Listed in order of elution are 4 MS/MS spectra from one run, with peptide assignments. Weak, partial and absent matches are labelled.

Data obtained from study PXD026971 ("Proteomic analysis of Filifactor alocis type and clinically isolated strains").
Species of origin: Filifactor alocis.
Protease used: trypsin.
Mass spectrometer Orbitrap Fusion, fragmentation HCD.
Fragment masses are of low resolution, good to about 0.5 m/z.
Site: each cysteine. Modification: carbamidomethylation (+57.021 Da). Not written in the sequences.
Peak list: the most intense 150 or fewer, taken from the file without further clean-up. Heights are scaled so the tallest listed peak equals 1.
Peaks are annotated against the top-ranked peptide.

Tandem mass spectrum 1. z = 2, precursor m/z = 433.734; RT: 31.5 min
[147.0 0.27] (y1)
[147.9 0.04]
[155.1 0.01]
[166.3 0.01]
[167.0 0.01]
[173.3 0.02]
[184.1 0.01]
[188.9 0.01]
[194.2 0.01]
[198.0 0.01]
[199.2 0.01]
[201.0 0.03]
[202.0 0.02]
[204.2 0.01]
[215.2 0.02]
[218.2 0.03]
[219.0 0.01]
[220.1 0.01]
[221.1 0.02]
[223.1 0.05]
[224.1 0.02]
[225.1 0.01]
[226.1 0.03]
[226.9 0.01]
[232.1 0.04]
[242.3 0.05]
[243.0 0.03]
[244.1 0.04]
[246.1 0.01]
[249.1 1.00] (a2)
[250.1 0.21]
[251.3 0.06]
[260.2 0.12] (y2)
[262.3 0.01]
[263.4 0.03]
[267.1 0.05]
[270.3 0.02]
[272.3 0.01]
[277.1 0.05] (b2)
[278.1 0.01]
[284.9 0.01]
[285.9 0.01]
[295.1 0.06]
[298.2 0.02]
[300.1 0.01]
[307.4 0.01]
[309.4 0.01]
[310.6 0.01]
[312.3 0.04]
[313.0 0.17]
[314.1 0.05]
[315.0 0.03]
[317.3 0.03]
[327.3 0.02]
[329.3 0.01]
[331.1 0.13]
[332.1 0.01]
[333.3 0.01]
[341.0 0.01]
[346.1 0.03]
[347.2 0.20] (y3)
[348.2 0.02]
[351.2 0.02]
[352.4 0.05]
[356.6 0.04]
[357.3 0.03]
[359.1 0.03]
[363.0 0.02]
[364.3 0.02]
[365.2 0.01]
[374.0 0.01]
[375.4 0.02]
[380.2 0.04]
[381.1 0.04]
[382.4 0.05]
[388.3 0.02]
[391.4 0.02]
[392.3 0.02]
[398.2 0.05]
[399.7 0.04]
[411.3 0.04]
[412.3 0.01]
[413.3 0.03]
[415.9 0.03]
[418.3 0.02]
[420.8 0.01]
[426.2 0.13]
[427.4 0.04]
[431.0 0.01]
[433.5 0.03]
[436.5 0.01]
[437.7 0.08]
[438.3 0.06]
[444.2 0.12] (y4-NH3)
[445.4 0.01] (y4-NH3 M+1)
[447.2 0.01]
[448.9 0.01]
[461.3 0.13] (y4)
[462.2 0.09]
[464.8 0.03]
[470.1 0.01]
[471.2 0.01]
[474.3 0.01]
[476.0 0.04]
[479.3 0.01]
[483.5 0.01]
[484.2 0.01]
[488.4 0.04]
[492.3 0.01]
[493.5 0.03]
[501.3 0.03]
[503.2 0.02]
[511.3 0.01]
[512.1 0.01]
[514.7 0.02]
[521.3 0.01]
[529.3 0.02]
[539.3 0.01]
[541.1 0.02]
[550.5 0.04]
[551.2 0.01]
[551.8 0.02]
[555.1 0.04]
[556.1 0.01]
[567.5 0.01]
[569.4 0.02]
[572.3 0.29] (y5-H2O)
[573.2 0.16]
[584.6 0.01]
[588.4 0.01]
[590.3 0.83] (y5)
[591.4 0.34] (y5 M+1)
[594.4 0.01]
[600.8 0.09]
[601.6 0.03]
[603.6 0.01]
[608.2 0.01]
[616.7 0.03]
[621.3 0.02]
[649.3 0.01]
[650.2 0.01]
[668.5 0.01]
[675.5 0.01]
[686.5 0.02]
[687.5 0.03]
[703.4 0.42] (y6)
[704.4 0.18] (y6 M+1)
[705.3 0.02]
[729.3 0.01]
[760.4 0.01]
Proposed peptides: {"YIENSLK": "95%"}

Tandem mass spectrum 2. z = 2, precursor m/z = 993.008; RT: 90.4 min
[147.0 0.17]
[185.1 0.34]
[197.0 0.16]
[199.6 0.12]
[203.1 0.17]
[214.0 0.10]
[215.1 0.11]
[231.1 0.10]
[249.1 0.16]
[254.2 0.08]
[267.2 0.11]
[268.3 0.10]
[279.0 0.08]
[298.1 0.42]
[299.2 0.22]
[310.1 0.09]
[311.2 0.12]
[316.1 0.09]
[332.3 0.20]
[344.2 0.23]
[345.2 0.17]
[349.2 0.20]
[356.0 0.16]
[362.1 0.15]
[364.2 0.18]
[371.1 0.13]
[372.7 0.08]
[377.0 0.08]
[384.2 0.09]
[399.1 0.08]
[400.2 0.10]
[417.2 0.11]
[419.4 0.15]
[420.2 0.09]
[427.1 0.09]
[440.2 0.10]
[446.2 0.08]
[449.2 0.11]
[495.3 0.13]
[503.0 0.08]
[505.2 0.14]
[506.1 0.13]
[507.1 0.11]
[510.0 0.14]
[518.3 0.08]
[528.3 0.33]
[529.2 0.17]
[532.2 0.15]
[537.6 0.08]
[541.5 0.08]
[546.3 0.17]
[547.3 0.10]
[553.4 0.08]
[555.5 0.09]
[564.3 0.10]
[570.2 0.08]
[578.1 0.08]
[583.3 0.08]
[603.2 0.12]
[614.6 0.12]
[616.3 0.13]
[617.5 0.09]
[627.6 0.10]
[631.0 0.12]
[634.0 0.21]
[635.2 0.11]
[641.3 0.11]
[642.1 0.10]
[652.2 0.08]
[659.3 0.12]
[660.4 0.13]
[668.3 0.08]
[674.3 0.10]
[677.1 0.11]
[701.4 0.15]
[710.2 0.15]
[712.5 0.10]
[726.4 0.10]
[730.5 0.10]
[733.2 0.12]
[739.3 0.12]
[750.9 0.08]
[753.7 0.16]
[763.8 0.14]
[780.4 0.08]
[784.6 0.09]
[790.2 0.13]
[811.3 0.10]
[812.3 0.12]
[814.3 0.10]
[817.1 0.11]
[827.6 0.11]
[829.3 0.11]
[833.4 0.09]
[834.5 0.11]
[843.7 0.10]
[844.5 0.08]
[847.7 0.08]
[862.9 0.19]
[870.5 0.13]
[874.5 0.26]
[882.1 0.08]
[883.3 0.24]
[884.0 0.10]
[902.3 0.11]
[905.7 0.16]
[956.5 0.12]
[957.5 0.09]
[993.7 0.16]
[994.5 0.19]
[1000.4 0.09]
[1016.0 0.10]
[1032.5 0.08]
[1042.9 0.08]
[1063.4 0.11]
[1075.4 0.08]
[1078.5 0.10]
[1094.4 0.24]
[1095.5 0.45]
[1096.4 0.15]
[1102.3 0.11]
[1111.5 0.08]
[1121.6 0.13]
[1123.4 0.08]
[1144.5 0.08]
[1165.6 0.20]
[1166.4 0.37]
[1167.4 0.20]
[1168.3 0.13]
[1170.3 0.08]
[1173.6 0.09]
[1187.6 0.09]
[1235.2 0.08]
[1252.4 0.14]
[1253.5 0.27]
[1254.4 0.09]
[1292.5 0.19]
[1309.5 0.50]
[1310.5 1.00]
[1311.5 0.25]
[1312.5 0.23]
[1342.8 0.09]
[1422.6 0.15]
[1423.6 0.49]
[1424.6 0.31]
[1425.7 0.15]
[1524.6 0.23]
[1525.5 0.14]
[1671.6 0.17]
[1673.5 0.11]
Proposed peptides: unknown

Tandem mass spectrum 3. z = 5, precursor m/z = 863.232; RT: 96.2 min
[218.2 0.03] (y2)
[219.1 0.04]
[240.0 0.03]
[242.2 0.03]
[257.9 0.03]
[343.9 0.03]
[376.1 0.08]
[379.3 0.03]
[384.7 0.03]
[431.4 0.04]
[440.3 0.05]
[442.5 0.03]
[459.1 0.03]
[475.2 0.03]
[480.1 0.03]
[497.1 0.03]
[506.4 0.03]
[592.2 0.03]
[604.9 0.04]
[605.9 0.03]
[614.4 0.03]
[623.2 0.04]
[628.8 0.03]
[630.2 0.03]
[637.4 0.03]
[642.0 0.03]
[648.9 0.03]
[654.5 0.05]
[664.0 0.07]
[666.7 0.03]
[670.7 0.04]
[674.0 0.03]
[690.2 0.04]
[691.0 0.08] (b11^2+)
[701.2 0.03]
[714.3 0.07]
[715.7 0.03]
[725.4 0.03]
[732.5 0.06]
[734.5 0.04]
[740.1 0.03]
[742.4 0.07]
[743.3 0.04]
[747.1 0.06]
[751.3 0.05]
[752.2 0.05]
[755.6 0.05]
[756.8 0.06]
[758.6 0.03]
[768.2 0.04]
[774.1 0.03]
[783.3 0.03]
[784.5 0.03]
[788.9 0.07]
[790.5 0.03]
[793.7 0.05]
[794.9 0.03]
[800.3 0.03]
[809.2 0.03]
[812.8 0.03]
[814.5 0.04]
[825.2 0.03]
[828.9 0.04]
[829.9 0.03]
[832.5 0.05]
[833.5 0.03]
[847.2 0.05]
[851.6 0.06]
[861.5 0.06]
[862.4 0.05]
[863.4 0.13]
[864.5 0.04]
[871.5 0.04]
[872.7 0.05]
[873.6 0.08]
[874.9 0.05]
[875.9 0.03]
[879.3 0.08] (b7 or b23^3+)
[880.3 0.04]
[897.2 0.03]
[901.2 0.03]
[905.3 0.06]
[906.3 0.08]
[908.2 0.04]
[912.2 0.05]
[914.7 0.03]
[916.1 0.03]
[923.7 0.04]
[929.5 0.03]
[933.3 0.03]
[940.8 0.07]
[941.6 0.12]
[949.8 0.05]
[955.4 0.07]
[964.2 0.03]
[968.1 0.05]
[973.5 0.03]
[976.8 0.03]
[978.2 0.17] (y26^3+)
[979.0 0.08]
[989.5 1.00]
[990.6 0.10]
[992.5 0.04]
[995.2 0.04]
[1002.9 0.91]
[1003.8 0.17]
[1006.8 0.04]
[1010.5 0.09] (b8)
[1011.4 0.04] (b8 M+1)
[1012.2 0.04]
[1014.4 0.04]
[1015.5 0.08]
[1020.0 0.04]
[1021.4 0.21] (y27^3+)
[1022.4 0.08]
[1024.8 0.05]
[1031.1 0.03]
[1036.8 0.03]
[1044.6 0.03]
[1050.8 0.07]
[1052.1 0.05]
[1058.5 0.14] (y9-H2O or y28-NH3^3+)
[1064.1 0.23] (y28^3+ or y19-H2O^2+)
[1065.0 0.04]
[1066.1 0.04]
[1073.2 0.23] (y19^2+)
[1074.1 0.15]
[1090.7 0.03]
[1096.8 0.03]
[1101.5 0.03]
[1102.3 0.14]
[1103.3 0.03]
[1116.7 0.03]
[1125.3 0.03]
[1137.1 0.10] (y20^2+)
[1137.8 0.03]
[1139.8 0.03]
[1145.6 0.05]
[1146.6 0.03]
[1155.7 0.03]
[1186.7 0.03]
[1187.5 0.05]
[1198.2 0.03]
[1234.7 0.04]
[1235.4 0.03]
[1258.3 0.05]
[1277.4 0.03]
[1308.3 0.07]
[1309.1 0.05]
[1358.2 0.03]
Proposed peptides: {"QHILMQQMLQEFAVNEVKPLAADVDEEERFPEETVAK": "90%"}

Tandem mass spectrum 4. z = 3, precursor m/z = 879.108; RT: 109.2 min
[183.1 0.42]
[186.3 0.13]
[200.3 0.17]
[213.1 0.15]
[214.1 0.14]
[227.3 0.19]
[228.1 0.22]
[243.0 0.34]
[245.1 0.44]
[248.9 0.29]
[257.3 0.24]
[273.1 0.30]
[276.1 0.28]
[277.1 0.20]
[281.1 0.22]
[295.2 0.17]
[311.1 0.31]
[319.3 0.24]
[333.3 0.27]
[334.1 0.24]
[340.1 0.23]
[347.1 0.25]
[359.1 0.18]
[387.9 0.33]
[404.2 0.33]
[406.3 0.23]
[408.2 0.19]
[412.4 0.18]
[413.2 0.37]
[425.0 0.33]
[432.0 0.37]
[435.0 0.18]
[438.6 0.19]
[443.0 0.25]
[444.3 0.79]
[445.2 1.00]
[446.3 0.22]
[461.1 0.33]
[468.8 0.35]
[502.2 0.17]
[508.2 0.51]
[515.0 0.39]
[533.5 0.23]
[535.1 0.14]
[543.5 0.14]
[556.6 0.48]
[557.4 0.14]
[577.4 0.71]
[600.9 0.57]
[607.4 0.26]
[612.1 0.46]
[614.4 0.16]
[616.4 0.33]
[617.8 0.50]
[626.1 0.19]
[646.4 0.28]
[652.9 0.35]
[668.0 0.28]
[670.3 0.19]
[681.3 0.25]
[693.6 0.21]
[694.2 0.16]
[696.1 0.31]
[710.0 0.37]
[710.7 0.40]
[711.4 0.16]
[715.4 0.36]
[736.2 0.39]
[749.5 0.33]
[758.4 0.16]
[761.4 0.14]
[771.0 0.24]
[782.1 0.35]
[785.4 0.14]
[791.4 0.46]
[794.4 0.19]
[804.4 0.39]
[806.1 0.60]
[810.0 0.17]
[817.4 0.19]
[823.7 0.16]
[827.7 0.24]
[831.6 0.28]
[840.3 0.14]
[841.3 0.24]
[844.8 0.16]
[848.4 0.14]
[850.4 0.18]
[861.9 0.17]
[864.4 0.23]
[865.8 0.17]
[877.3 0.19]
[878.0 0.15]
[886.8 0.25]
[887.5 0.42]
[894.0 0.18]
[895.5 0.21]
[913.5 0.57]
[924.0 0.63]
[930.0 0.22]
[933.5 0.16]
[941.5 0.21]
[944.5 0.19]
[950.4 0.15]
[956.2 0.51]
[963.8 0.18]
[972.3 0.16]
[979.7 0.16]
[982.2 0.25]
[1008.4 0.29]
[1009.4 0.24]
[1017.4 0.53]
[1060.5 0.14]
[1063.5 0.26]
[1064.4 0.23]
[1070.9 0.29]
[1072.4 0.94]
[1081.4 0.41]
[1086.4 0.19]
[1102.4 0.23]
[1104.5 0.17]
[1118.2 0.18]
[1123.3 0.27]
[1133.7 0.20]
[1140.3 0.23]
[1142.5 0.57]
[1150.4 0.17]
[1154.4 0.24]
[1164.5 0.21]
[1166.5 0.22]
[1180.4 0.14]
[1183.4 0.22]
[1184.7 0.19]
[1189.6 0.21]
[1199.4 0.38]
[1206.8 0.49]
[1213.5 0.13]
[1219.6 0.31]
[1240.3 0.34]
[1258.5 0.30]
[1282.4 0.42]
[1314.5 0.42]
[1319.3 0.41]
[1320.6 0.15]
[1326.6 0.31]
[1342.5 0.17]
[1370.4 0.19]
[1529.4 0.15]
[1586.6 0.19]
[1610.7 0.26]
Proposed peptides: no peptide assigned